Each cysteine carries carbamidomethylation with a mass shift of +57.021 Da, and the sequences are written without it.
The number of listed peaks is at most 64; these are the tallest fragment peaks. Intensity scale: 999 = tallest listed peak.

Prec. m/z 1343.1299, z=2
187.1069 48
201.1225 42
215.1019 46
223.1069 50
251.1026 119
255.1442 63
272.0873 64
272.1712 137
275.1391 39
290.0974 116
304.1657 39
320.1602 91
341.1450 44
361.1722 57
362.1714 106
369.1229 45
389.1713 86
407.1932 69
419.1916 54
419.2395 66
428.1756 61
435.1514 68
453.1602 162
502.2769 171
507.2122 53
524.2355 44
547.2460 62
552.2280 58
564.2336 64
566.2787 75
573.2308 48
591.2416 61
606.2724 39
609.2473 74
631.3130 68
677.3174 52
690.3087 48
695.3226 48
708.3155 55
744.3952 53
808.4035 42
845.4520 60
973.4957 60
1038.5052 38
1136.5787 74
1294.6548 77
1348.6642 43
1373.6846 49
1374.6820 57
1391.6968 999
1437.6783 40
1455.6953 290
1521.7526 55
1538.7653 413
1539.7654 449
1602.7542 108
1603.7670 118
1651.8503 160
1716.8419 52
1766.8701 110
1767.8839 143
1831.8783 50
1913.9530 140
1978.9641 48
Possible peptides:
1. GVYSSDVFDIFPGTYQTLEM[Oxidation]FPR, probability 99%
Mods: oxidation on M20 | Chemical formula: C124H177N27O38S | Calculated mass: 2684.2469 Da | Mass error: -0.6 ppm | Intensity explained: 73% | Backbone bonds with an ion: 11 of 22 | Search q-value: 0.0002 | Source protein: Ceruloplasmin (CP, P00450) | Residues: 1009-1031 | Observed mass: 2684.245 Da | Order not shown by the fragments: G1-Y3, S5-D6, F8-I10, P12-T17, P22-R23
Ion assignments:
m/z 255.1442: y2-NH3
m/z 272.0873: internal SSD-H2O
m/z 272.1712: y2
m/z 290.0974: internal SSD
m/z 320.1602: b3
m/z 362.1714: internal DVF
m/z 407.1932: b4
m/z 419.1916: internal PGTY
m/z 419.2395: y3
m/z 453.1602: internal YSSD
m/z 502.2769: y4-CH4SO
m/z 566.2787: y4
m/z 591.2416: b6-H2O
m/z 609.2473: b6
m/z 677.3174: y5-H2O
m/z 690.3087: b7-H2O
m/z 695.3226: y5
m/z 708.3155: b7
m/z 808.4035: y6
m/z 845.4520: y7-CH4SO
m/z 1136.5787: y9-CH4SO
m/z 1391.6968: y12-CH4SO
m/z 1437.6783: y12-H2O
m/z 1455.6953: y12
m/z 1538.7653: y13-CH4SO
m/z 1539.7654: y13-CH4SO isotope
m/z 1602.7542: y13
m/z 1603.7670: y13 isotope
m/z 1651.8503: y14-CH4SO
m/z 1766.8701: y15-CH4SO
m/z 1767.8839: y15-CH4SO isotope
m/z 1913.9530: y16-CH4SO

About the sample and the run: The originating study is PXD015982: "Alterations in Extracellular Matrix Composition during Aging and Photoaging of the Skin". Species of origin: Homo sapiens. Sample conditions: material: skin, forearm (sun-exposed); extract: cellular fraction (NaCl/CHAPS). The digesting enzyme was trypsin. Instrument used: LTQ Orbitrap Velos.